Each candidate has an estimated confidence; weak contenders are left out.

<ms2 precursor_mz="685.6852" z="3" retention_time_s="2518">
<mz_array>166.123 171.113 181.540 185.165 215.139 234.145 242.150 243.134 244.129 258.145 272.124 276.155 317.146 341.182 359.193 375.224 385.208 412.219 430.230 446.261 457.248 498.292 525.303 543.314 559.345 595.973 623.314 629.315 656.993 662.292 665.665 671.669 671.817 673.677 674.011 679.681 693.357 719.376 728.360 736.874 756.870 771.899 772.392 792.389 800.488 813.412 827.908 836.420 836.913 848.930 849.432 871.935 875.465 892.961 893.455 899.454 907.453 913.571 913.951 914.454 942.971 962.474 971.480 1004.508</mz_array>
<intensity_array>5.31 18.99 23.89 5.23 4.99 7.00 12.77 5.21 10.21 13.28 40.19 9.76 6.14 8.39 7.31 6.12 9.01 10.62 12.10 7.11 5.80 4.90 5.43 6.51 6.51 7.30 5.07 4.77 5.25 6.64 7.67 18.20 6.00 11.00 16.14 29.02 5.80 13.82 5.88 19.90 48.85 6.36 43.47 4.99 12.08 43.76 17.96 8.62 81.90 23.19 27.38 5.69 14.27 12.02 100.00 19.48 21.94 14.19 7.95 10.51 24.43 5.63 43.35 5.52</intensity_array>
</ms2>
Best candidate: LGSTAIGIQTSEGVC[+57.0215]LAVEK plus a sodium ion in place of a proton (+21.982 Da), site not determined
P(correct): 0.90
Lower-ranked matches: none
Species: Homo sapiens; Neutral mass: 2054.034 Da
Explained peaks:
ion	m/z
b2	171.113
internal AIG	242.150
b3	258.145
y2	276.155
internal QTS	317.146
b4-18	341.182
b4	359.193
y3	375.224
b5-18	412.219
b5	430.230
y4	446.261
b6-18	525.303
b6	543.314
y5	559.345
y12^2	671.817
precursor-18^3	679.681
y6	719.376
y13^2	728.360
y14^2	756.870
y15^2	813.412
y16^2	848.930
y16^2 iso1	849.432
y8	875.465
y17^2	899.454
y18^2	942.971
y19-18^2	962.474
y19^2	971.480

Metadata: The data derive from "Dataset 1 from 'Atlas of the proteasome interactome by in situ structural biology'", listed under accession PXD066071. Sample from Homo sapiens. Conditions of this sample: treatment: in situ SDA crosslinking with UV; fraction: SEC fraction 7. The digest was prepared with trypsin. The experiment used Orbitrap Eclipse as its mass spectrometer.